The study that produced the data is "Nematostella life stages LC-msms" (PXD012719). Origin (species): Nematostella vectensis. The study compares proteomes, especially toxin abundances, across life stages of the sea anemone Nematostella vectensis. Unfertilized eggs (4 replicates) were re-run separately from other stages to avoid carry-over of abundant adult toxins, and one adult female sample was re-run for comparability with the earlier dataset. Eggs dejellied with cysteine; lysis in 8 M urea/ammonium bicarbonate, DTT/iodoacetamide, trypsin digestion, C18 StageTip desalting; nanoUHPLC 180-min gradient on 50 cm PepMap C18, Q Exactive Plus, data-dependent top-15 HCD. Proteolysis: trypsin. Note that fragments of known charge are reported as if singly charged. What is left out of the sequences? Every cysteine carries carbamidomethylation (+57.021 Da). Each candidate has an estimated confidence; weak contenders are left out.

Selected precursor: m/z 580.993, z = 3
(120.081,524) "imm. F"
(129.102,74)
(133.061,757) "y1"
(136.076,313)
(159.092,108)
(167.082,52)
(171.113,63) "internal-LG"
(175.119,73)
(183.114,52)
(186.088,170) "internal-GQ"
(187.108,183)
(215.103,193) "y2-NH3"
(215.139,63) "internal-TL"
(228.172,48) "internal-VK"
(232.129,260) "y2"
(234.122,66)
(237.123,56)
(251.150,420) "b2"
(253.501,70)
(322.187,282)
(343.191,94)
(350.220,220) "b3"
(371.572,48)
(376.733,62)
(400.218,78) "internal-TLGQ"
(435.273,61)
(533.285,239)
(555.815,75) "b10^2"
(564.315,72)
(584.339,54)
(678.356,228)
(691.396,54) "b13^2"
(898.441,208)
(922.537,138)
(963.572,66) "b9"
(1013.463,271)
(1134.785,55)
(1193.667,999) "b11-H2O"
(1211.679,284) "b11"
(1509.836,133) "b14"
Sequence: LHVKPSISTFTLGQVN
Probability correct: 99%
PTMs: none; Calculated mass: 1739.9570 Da; Bond coverage: 8 of 15; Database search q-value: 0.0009; Protein match: Vitellogenin (NEMVEDRAFT_v1g205229, A7S177); Stretches of unproven order: L1-H2, K4-T9, L12-G13